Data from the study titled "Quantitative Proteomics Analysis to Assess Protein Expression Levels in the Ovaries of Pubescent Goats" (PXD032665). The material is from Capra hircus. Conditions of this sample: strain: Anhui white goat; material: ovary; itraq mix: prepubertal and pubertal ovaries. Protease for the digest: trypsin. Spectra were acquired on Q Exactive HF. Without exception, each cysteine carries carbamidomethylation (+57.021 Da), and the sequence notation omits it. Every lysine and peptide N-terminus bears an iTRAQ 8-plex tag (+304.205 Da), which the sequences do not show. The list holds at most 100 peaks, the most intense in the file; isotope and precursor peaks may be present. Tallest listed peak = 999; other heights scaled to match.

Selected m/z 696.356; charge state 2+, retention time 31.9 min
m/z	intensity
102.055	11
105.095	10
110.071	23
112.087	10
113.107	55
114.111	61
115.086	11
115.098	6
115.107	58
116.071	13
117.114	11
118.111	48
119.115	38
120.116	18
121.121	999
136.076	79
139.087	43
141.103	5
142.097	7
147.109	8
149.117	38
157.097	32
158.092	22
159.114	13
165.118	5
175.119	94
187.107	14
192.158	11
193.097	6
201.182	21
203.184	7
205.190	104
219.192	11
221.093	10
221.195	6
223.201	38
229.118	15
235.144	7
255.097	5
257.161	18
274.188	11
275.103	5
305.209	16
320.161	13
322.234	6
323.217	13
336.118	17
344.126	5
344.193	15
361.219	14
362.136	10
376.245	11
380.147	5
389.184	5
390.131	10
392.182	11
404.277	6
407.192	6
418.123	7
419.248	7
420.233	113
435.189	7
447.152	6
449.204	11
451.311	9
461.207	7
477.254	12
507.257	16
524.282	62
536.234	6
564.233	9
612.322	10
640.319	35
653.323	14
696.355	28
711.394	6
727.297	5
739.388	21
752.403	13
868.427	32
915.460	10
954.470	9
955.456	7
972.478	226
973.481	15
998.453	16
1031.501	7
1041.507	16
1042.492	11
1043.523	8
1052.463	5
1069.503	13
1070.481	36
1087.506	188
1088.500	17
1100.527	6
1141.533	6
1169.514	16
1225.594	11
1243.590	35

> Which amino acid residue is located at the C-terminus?
R = arginine.

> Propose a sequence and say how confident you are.
#1 N[Deamidated]GYVEYSVR, very high

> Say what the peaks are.
y1 (175.12), y2 (274.19), y3 (361.22), y4 (524.28), y5 (653.32), y6 (752.40), y7 (915.46), y8 (972.48), b1 (420.23), b2 (477.25), b3 (640.32), b4 (739.39), b5 (868.43), b6 (1031.50), y1-NH3 (158.09), y2-NH3 (257.16), y3-NH3 (344.19), y4-NH3 (507.26), y8-H2O (954.47), y8-NH3 (955.46), b7-H2O (1100.53), a3 (612.32), a4 (711.39), prec++ (696.36), internal SV-CO (159.11), internal SV (187.11), internal GY-CO (193.10), internal GY (221.09), internal VE (229.12), internal GYV (320.16), internal EYS-H2O (362.14), internal EYS (380.15), internal YVE (392.18), internal GYVE (449.20), imm E (102.06), imm R-NH3 (112.09), imm Y (136.08), tag reporter (113.11), tag reporter (114.11), tag reporter (115.11), tag reporter (117.11), tag reporter (118.11), tag reporter (119.12), tag reporter (120.12), tag reporter (121.12), y8 iso1 (973.48)